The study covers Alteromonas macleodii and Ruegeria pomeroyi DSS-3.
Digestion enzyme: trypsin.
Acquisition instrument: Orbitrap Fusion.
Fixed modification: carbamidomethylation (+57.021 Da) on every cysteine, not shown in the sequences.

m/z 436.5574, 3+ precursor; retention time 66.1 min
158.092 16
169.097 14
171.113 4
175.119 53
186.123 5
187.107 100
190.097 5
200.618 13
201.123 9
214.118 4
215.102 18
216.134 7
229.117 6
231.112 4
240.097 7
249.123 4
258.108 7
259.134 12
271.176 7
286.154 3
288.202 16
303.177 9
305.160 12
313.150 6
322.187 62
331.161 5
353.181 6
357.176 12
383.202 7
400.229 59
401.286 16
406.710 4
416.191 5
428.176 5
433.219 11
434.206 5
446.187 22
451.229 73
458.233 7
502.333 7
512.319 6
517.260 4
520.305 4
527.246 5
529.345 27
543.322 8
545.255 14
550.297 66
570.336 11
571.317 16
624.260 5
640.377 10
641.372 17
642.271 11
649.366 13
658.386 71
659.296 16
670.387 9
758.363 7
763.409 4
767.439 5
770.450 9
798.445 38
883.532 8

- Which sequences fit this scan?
  SKDDVNVVEFR
Estimated confidence: 0.99

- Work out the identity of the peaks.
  [(158.092, "y1-NH3"), (175.119, "y1"), (186.123, "internal-VN-CO"), (187.107, "internal-DV-CO"), (201.123, "internal-VE-CO"), (214.118, "internal-VN"), (215.102, "internal-DV"), (216.134, "b2"), (229.117, "internal-VE"), (305.160, "y2-NH3"), (313.150, "b3-H2O"), (322.187, "y2"), (331.161, "b3"), (428.176, "b4-H2O"), (433.219, "y3-H2O"), (434.206, "y3-NH3"), (446.187, "b4"), (451.229, "y3"), (517.260, "a5"), (527.246, "b5-H2O"), (545.255, "b5"), (550.297, "y4"), (642.271, "b6-NH3"), (649.366, "y5"), (659.296, "b6"), (758.363, "b7"), (763.409, "y6")]